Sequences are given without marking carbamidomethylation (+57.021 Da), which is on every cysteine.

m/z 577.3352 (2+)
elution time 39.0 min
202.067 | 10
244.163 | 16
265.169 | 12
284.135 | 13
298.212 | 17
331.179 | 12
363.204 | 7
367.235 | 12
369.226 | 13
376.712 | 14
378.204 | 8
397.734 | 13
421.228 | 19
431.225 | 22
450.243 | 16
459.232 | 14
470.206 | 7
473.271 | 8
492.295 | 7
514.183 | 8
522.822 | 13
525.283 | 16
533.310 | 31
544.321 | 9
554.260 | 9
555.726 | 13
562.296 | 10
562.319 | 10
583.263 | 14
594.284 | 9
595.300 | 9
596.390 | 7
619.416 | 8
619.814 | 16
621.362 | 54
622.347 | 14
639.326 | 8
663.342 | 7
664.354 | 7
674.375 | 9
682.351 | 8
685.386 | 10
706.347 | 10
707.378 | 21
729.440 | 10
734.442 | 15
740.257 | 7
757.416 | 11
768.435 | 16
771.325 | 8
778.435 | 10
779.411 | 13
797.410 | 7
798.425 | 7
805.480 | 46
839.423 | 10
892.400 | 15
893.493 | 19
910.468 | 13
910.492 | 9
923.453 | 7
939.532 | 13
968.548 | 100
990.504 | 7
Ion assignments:
m/z 244.163: y2
m/z 331.179: b3-H2O
m/z 363.204: internal-KYA
m/z 378.204: internal-IYT
m/z 533.310: b5
m/z 621.362: y5
m/z 734.442: y6
m/z 779.411: b7-H2O
m/z 797.410: b7
m/z 805.480: y7
m/z 893.493: b8-NH3
m/z 910.492: b8
m/z 968.548: y8
Assignment: GKYAIYTIPK
Match confidence: very strong
Modified residues: none
Theoretical neutral mass: 1152.6543 Da
Precursor mass error: +1.3 ppm
Cleavages seen: 6 of 9
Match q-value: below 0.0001
Measured neutral mass: 1152.656 Da
Order not fixed by the main ion series: G1-K2, Y6-T7, P9-K10

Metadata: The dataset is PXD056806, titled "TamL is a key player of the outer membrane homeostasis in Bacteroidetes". Taxon: Flavobacterium johnsoniae. The sample: medium: CYE medium. The proteins were cleaved with trypsin. The instrument was timsTOF Pro.